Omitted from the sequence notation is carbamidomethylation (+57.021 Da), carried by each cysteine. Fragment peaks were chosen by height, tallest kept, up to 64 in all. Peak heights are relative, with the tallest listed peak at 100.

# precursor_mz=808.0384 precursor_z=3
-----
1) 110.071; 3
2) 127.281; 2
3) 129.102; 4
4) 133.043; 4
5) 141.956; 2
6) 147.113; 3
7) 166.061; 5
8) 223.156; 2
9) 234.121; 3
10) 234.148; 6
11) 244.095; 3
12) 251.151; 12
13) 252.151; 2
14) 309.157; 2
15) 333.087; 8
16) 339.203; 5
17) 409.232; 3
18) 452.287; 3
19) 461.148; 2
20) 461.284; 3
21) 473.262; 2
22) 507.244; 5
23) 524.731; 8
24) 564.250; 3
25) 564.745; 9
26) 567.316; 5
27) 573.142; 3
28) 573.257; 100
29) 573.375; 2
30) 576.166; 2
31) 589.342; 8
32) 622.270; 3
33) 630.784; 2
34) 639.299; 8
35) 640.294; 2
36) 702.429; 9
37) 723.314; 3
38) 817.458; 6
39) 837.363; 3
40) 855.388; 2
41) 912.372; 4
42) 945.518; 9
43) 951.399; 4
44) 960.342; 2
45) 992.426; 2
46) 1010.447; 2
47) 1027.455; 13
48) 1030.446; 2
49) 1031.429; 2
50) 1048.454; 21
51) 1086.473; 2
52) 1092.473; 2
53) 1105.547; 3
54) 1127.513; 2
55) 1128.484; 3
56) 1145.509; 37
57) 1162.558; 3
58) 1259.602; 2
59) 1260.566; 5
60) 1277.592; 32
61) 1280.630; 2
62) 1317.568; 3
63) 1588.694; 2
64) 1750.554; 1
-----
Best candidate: IHPLQIDQCGDPPNNTDGSESK
P(correct): 0.99
Elemental formula: C99H156N30O39S
Calculated mass: 2421.0867 Da
Intensity explained: 87%
Cleavages seen: 17 of 21
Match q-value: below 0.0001
Protein: Trafficking protein particle complex 8 (Trappc8, A0A286YCX6)
Residues: 298-319
Precursor neutral mass: 2421.093 Da
Order taken from the database: I1-H2, P3-L4, G18-E20
Interpreted peaks: 110.07 (Imm-H) | 129.10 (y1-H2O) | 133.04 (Imm-C(cam)) | 147.11 (y1) | 223.16 (a2) | 234.15 (y2) | 244.10 (internal-DQ) | 251.15 (b2) | 309.16 (internal-PPN) | 333.09 (internal-CGD) | 339.20 (internal-PLQ) | 409.23 (b7^2) | 452.29 (internal-PLQI) | 461.15 (internal-DQCG) | 461.28 (b4) | 473.26 (b8^2) | 507.24 (y5) | 524.73 (y10^2) | 564.25 (y11-H2O^2) | 564.75 (y11-NH3^2) | 567.32 (internal-PLQID) | 573.26 (y11^2) | 589.34 (b5) | 622.27 (y6) | 630.78 (b11-NH3^2) | 639.30 (b11^2) | 702.43 (b6) | 723.31 (y7) | 817.46 (b7) | 837.36 (y8) | 945.52 (b8) | 951.40 (y9) | 1031.43 (y10-NH3) | 1048.45 (y10) | 1086.47 (y20^2) | 1105.55 (b9) | 1128.48 (y11-NH3) | 1145.51 (y11) | 1162.56 (b10) | 1259.60 (b11-H2O) | 1260.57 (b11-NH3) | 1277.59 (b11) | 1317.57 (y13)

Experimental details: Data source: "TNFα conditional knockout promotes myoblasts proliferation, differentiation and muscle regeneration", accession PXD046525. Material from Mus musculus was analysed. Sample conditions: material: primary myoblasts; genotype: floxed control (Tnf flox); time: 2 days differentiation; extract: cytoplasmic protein fraction. Enzyme: trypsin. Fragmentation was carried out by HCD, with Orbitrap Exploris 480 as the instrument.